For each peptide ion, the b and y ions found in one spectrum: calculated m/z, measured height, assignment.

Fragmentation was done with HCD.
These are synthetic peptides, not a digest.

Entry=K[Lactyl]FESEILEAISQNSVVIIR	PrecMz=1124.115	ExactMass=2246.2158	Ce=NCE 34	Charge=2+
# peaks
1. [175.119,31%] <y1>
2. [288.203,16%] <y2>
3. [348.192,35%] <b2>
4. [401.287,22%] <y3>
5. [477.234,41%] <b3>
6. [500.355,16%] <y4>
7. [564.266,6%] <b4>
8. [599.424,5%] <y5>
9. [686.456,11%] <y6>
10. [693.309,14%] <b5>
11. [800.499,14%] <y7>
12. [806.393,9%] <b6>
13. [919.477,5%] <b7>
14. [928.557,17%] <y8>
15. [1015.589,100%] <y9>
16. [1048.520,3%] <b8>
17. [1119.557,4%] <b9>
18. [1128.674,49%] <y10>
19. [1199.711,68%] <y11>
20. [1232.641,2%] <b10>
21. [1328.753,68%] <y12>
22. [1441.837,79%] <y13>
23. [1554.921,25%] <y14>
24. [1683.964,7%] <y15>
25. [1770.996,11%] <y16>
26. [1900.039,6%] <y17>

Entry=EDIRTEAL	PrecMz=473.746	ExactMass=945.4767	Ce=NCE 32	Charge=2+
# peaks
1. [132.102,100%] <y1>
2. [203.139,36%] <y2>
3. [245.077,10%] <b2>
4. [514.262,7%] <b4>
5. [589.330,26%] <y5>
6. [615.310,7%] <b5>
7. [702.414,36%] <y6>
8. [744.352,54%] <b6>
9. [815.389,35%] <b7>
10. [817.441,16%] <y7>

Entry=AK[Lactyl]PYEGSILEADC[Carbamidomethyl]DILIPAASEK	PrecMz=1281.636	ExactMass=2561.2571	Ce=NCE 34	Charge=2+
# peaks
1. [147.113,4%] <y1>
2. [272.160,10%] <b2>
3. [276.155,3%] <y2>
4. [363.187,9%] <y3>
5. [434.225,7%] <y4>
6. [505.262,3%] <y5>
7. [602.314,100%] <y6>
8. [715.398,12%] <y7>
9. [828.483,6%] <y8>
10. [941.567,2%] <y9>

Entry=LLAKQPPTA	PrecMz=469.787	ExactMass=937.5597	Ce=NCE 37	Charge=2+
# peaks
1. [191.103,4%] <y2>
2. [227.175,14%] <b2>
3. [288.155,20%] <y3>
4. [298.213,1%] <b3>
5. [385.208,100%] <y4>
6. [426.307,2%] <b4>
7. [513.267,2%] <y5>
8. [554.366,13%] <b5>
9. [641.362,3%] <y6>
10. [651.419,5%] <b6>
11. [712.399,10%] <y7>
12. [825.483,2%] <y8>